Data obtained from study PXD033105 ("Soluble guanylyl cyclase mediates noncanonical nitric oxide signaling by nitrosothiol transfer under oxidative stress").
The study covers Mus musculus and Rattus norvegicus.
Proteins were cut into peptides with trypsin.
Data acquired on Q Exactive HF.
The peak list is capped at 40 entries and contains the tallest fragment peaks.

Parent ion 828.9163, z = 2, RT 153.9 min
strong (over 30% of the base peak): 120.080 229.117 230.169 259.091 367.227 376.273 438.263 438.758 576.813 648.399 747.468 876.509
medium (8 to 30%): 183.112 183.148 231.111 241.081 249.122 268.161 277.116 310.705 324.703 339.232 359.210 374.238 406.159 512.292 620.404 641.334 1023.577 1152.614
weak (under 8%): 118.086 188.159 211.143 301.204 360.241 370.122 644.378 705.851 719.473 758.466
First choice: [TMT6plex]-HAPLVEFEEEEV (prob. 0.99)
Mods: a TMT 6/10/11-plex tag on the N-terminus
Chemical formula: C72[13C]4H114N15[15N]O25
Calculated monoisotopic mass: 1655.8246 Da
Intensity explained: 82%
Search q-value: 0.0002
From protein: Methylcrotonoyl-CoA carboxylase subunit alpha, mitochondrial (Mccc1, Q5I0C3)
Taxon: Rattus norvegicus
Fragment assignments:
ion	m/z
y1	118.086
F immonium	120.080
PL-CO internal	183.148
PL internal	211.143
y2-H2O	229.117
cleaved tag	230.169
EE-H2O internal	241.081
EF-CO internal	249.122
EE internal	259.091
EF internal	277.116
a1	339.232
b1	367.227
EFE internal	406.159
b2	438.263
b6^2	438.758
b7^2	512.292
b8^2	576.813
a4	620.404
b9^2	641.334
b4	648.399
b10^2	705.851
a5	719.473
b5	747.468
b6	876.509
b7	1023.577
b8	1152.614